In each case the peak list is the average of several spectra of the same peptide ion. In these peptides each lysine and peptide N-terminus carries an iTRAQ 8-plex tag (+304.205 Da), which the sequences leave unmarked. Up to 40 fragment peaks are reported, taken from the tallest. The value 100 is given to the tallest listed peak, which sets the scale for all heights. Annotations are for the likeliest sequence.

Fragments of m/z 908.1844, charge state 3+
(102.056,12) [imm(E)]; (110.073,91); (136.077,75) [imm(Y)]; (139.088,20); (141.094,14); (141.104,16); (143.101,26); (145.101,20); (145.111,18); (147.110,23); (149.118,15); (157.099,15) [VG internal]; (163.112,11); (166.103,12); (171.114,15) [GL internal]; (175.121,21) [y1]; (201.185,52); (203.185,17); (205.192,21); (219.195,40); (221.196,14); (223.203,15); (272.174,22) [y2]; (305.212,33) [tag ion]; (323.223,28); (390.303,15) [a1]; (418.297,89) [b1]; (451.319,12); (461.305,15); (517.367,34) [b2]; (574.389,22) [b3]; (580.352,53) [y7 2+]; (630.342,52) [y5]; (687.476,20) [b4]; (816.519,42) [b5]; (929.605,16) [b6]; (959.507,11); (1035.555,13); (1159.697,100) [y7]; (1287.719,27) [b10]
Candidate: IVGLEIGADDYIPKPFNPR (confidence 0.99)
Formula: C112[13C]14H200N30[15N]2O34; Calculated monoisotopic mass: 2721.5315 Da; Protein match: DNA-binding dual transcriptional regulator OmpR (ompR, P0AA16); Protein positions: 92-110; Stretches of unproven order: G7-D10, Y11-I12, P13-K14, P15-N17

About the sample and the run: The biological material was derived from Escherichia coli. The spectra were recorded with HCD fragmentation.